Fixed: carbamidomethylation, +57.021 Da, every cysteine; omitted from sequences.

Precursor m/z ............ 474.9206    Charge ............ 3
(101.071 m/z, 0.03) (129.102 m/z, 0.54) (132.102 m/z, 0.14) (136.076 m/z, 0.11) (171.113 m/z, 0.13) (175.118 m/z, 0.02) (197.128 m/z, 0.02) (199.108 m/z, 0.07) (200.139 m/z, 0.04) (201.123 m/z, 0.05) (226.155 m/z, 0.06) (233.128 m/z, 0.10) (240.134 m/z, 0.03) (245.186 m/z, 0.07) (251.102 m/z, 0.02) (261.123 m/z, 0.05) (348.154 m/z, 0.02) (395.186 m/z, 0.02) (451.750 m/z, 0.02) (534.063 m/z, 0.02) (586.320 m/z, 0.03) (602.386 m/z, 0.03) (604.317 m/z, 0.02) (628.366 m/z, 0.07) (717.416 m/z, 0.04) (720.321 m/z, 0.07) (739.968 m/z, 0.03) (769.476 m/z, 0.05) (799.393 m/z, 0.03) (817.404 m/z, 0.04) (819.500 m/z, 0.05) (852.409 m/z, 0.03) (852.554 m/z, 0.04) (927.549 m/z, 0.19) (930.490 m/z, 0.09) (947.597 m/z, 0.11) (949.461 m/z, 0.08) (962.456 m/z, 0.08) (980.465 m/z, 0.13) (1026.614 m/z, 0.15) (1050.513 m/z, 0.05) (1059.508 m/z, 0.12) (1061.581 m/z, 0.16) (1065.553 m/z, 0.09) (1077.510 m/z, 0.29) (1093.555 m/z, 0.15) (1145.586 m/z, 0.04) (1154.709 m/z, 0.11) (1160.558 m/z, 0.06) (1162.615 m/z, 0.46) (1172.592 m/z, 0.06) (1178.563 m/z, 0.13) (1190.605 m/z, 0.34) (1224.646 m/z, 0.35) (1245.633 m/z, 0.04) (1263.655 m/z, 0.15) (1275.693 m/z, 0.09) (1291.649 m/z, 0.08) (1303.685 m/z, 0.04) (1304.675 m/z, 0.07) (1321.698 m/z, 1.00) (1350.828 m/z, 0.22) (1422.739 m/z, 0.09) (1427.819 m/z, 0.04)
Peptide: TPYSEKDTKQIL
Reliability: very likely
Mods: none | Calculated mass: 1421.7402 Da | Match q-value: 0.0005 | Protein match: RuvB-like 2 (RUVBL2, Q9Y230) | Measured neutral mass: 1421.740 Da
Fragment matches: immonium Q = 101.07; y1 = 132.10; immonium Y = 136.08; a2 = 171.11; b2 = 199.11; y2 = 245.19; internal PYS = 348.15; y5 = 602.39; y10-NH3++ = 604.32; y6 = 717.42; internal PYSEKD = 720.32; b9 = 1050.51; y9 = 1061.58; b10-H2O = 1160.56; b10 = 1178.56; y10 = 1224.65; a11 = 1263.66; b11 = 1291.65; y11-H2O = 1303.69; y11-NH3 = 1304.68; y11 = 1321.70; precursor = 1422.74

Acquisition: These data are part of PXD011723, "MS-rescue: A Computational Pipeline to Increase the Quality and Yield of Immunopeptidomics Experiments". This sample is of Homo sapiens origin. Detergent lysis, W6/32 anti-HLA class I immunoprecipitation, acid elution, reversed-phase prefractionation pooled into two fractions (odd/even), nano-UPLC-MS/MS on Orbitrap Fusion Lumos, unspecific cleavage, label-free. Peptides analyzed as is, no protease digest. Instrument for these spectra: Orbitrap Fusion Lumos.